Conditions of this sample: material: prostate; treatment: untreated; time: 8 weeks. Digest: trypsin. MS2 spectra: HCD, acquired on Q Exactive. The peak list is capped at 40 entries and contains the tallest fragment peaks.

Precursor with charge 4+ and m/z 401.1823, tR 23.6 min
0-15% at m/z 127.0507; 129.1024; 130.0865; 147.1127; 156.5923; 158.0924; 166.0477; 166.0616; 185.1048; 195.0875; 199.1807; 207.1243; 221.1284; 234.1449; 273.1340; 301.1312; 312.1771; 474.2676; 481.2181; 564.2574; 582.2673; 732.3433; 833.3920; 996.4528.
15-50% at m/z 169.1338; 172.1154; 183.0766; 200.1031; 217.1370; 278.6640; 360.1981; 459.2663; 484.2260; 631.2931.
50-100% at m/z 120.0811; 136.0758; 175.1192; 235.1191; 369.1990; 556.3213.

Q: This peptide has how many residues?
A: Peptide length = 14 residues.

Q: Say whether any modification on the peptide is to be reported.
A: No, nothing to report.

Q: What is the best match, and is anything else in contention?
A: AQGDPHYTTFDGHR, probability 99%

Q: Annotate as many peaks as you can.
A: 120.0811 -> imm. F, 136.0758 -> imm. Y, 156.5923 -> y2++, 158.0924 -> y1-NH3, 175.1192 -> y1, 183.0766 -> b2-NH3, 185.1048 -> y3++, 195.0875 -> internal GH, 200.1031 -> b2, 207.1243 -> internal PH-CO, 235.1191 -> internal PH, 273.1340 -> internal HY-CO, 301.1312 -> internal HY, 312.1771 -> y2, 369.1990 -> y3, 484.2260 -> y4, 631.2931 -> y5, 732.3433 -> y6, 833.3920 -> y7, 996.4528 -> y8

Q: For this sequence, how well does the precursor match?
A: Since the calculated m/z is 401.1827, the error works out to -1.1 ppm.

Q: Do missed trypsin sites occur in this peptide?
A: Zero.

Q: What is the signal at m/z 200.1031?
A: Ion: b2. m/z: 200.1031. Corresponds to the first 2 residues (AQ), charge 1+.